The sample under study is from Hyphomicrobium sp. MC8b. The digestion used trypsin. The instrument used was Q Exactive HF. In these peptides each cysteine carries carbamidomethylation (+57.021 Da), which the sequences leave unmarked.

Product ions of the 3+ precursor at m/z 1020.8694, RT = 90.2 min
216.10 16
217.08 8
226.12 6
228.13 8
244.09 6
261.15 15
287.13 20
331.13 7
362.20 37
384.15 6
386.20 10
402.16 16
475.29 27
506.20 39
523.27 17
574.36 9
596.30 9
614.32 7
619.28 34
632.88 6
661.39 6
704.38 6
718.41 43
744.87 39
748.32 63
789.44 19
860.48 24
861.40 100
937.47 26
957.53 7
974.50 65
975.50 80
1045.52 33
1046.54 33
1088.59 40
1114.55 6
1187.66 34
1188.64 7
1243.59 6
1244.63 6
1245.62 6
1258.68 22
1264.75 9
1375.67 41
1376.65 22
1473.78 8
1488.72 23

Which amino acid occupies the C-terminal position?
Lysine, symbol K.

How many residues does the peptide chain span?
Residues: 29.

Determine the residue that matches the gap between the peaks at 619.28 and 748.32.
A residue mass of 129.04, that of glutamate (E), matches the observed gap of 129.04.

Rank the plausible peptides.
1) [Gln->pyro-Glu]-QQHEIELIASENIVSQAVLDAAGSVLTNK | 0.99

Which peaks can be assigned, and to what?
261.15 (y2), 362.20 (y3), 475.29 (y4), 574.36 (y5), 661.39 (y6), 718.41 (y7), 789.44 (y8), 860.48 (y9), 975.50 (y10), 1088.59 (y11), 1187.66 (y12), 1258.68 (y13), 1473.78 (y15), 506.20 (b4), 619.28 (b5), 748.32 (b6), 861.40 (b7), 974.50 (b8), 1045.52 (b9), 523.27 (b9^2), 1375.67 (b12), 1488.72 (b13), 744.87 (b13^2), 937.47 (b17^2), 1114.55 (b10-18), 1243.59 (b11-18), 216.10 (internal SQ), 217.08 (internal SE), 228.13 (internal NI), 244.09 (internal EN), 287.13 (internal SQA), 331.13 (internal SEN), 386.20 (internal VSQA), 402.16 (internal ASEN)

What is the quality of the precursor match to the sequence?
The error is +2.9 ppm relative to the theoretical m/z of 1020.8664.

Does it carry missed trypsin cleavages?
No, none.